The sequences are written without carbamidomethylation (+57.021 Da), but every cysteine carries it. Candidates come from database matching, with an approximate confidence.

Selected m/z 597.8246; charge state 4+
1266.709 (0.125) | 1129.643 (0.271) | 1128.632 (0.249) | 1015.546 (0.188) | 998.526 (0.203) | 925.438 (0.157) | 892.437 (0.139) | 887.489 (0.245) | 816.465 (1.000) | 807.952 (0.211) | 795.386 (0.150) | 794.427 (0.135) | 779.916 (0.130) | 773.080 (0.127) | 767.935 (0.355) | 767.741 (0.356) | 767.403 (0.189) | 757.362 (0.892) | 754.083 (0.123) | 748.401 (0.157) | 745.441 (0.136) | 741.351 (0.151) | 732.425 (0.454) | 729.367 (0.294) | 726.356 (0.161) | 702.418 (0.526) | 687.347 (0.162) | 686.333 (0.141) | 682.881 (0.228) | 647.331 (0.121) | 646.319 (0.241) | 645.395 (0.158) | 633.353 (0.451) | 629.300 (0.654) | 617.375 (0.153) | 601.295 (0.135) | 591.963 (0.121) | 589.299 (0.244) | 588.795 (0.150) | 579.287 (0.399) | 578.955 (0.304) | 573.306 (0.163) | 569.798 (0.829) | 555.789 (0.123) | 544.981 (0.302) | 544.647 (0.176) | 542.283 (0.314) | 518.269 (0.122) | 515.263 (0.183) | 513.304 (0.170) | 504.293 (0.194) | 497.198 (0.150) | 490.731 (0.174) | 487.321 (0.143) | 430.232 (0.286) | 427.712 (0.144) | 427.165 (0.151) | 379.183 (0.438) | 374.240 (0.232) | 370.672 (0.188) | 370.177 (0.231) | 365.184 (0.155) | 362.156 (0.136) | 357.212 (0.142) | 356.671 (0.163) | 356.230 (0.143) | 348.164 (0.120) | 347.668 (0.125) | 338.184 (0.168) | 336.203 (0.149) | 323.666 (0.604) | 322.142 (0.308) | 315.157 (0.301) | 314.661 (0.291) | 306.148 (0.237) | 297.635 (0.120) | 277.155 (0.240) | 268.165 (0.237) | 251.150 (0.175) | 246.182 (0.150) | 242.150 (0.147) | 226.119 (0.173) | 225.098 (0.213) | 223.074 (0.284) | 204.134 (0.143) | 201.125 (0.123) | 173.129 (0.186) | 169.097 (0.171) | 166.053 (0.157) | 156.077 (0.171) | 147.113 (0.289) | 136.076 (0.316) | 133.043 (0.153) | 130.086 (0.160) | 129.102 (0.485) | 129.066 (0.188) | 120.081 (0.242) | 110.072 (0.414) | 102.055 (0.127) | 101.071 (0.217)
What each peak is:
ion	m/z
y1+ +K	147.113
y2+ +V	246.182
y3+ +Q	374.240
y4+ +I	487.321
y6+ +SA	645.395
y7+ +G	702.418
y9+ +GQ	887.489
y10+ +Q	1015.546
y11+ +L	1128.632
y12++ +H	633.353
y13++ +V	682.881
y14++ +V	732.425
y15++ +A	767.935
y16++ +P	816.465
y16+++	544.647
y21+++	754.083
y22+++ +G	773.080
b2+ +AG	129.066
b5+ +TRE	515.263
b6+ +N	629.300
b6++	315.157
b7+ +Q	757.362
b7++	379.183
b8++ +P	427.712
b9+ +A	925.438
b15++	779.916
y1-H2O+	129.102
y1-NH3+	130.086
y3-H2O+	356.230
y3-NH3+	357.212
y10-NH3+	998.526
y16-NH3++	807.952
b6-H2O++	306.148
b7-H2O++	370.177
b7-NH3++	370.672
a2+	101.071
a7+	729.367
internal PA	169.097
internal QP	226.119
internal LQ	242.150
internal HL	251.150
internal PAV	268.165
internal VVH	336.203
internal PAVVH	504.293
internal PAVVHL	617.375
immonium E	102.055
immonium H	110.072
y16+++ 13C	544.981
y11+ 13C	1129.643
Top hit: AGTRENQPAVVHLQGQGSAIQVK
Estimated probability: 0.99
Mods: none; Share of listed intensity explained: 55%; Measured neutral mass: 2387.269 Da; Stretches of unproven order: T3-E5, S18-A19

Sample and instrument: Sample conditions: run type: standard. The fragments were produced by HCD. Sample: chemically synthesised peptides.